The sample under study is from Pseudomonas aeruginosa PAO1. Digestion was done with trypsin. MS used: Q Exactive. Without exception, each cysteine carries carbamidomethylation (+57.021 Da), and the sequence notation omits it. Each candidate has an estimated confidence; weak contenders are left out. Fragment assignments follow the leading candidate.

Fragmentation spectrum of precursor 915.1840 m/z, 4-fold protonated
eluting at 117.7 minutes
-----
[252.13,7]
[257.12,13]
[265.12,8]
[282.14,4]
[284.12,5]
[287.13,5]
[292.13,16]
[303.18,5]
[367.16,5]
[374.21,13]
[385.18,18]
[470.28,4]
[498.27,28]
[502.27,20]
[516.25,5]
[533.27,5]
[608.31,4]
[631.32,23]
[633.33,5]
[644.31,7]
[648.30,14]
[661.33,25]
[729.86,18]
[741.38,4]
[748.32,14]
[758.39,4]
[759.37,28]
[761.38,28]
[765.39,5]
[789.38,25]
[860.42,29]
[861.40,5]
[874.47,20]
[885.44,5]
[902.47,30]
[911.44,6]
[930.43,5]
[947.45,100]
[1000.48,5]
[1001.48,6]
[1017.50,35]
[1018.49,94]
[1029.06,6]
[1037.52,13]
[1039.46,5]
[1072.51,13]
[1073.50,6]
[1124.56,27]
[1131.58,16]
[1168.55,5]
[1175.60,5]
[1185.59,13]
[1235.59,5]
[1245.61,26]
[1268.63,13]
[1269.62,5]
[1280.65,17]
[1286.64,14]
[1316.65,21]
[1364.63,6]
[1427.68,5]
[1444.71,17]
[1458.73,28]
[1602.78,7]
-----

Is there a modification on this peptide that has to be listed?
None to report.

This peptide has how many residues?
Number of residues: 33.

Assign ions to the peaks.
{"y2 +QR": 303.18, "y3 +A": 374.21, "y4 +Q": 502.27, "y5 +E": 631.32, "y6 +Q": 759.37, "y7 +T": 860.42, "y8 +S": 947.45, "y9 +A": 1018.49, "y10 +L": 1131.58, "y11 +N": 1245.61, "y12 +A": 1316.65, "y13 +Q": 1444.71, "y14^2+ +A": 758.39, "y15 +S": 1602.78, "b3 +AGQ": 257.12, "b4 +Q": 385.18, "b5 +L": 498.27, "b6 +Y": 661.33, "b7 +Q": 789.38, "b8 +I": 902.47, "b9 +D": 1017.50, "b11 +PA": 1185.59, "b12 +T": 1286.64, "y8-NH3": 930.43, "y13-NH3": 1427.68, "b6-NH3": 644.31, "b8-NH3": 885.44, "b9-NH3": 1000.48, "b11-NH3": 1168.55, "b12-H2O": 1268.63, "b12-NH3": 1269.62, "a6": 633.33, "TY internal": 265.12, "DPA internal": 284.12, "YQ internal": 292.13, "QQLY internal": 533.27}

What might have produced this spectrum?
* AGQQLYQIDPATYEADYQSAQANLASTQEQAQR 99%

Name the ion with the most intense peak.
The peak at m/z 947.45 belongs to y8, i.e. the last 8 residues (STQEQAQR), charge 1+.

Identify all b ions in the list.
b3, b4, b5, b6, b7, b8, b9, b11 and b12.